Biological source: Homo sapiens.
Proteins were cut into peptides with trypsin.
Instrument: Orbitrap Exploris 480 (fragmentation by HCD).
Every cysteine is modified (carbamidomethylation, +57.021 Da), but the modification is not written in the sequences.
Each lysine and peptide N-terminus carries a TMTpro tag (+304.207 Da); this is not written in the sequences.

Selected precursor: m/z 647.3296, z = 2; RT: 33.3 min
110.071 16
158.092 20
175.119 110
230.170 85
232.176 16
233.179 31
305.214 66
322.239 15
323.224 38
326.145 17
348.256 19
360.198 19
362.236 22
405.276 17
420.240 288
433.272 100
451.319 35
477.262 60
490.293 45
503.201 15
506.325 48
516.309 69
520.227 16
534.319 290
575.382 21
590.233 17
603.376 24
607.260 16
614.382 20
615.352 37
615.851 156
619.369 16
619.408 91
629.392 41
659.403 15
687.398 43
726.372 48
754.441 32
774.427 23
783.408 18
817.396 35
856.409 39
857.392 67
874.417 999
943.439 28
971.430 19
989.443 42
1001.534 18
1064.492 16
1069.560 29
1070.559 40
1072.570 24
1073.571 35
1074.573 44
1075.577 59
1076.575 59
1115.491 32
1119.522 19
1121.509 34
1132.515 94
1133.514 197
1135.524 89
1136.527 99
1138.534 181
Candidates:
1. N[Deamidated]GPLSCGQR | 99%
Chemical formula: C46[13C]7H89N15[15N]2O18S | Calculated monoisotopic mass: 1292.6468 Da | Mass error: -1.6 ppm | Share of listed intensity explained: 42% | From protein: Coagulation factor XII (F12, P00748) | Position in protein: 354-362 | Protein's organism: Homo sapiens | Precursor neutral mass: 1292.645 Da
Marked peaks: 158.09 [y(1)-NH3] | 175.12 [y(1)] | 305.21 [cleaved tag] | 360.20 [y(3)] | 420.24 [b(1)] | 477.26 [b(2)] | 503.20 [y(4)-NH3] | 520.23 [y(4)] | 590.23 [y(5)-NH3] | 607.26 [y(5)] | 659.40 [a(4)] | 687.40 [b(4)] | 774.43 [b(5)] | 817.40 [y(7)] | 856.41 [y(8)-H2O] | 857.39 [y(8)-NH3] | 874.42 [y(8)]